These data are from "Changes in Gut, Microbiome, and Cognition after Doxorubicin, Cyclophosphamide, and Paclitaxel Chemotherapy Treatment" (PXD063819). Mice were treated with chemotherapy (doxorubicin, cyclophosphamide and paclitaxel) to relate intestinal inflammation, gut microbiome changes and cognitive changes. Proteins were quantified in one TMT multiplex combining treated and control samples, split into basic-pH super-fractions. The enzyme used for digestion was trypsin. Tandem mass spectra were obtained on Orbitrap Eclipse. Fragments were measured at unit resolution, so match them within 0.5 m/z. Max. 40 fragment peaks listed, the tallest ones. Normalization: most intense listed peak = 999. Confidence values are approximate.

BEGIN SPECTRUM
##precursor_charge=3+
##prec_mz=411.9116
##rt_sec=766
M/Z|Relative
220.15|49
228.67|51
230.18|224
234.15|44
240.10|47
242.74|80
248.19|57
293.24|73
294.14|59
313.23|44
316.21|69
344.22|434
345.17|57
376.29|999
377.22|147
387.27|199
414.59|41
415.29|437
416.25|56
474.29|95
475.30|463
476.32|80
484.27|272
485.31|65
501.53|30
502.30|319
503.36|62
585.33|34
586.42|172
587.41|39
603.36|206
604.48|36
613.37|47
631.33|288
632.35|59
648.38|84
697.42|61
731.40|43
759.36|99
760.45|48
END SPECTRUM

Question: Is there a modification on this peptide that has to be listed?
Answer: Yes. To report: a TMT 6/10/11-plex tag on the N-terminus and a TMT 6/10/11-plex tag on K7.

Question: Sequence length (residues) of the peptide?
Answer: A total of 7 residues.

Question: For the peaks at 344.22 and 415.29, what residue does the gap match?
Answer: Observed difference: 71.07. Matching residue: alanine (A). Residue mass: 71.04.

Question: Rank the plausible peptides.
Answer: [TMT6plex]-NASEQVK[TMT6plex]
Confidence: firm
Close rivals: -

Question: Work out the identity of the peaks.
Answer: y1 (376.29); y2 (475.30); b2 (415.29); b1 (344.22); b3 (502.30); b4 (631.33); b3-H2O (484.27); y3 (603.36); a2 (387.27); y3-NH3 (586.42); y1 isotope (377.22); b5 (759.36); a3 (474.29); y2 isotope (476.32); b3 isotope (503.36); b4 isotope (632.35); b2 isotope (416.25); b5 isotope (760.45); b4-H2O (613.37); y3-NH3 isotope (587.41); y3 isotope (604.48)

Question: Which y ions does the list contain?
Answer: y1, y2 and y3.

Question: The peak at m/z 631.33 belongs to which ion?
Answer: The ion observed at m/z 631.33 is b4. It represents the first 4 residues (NASE), charge 1+.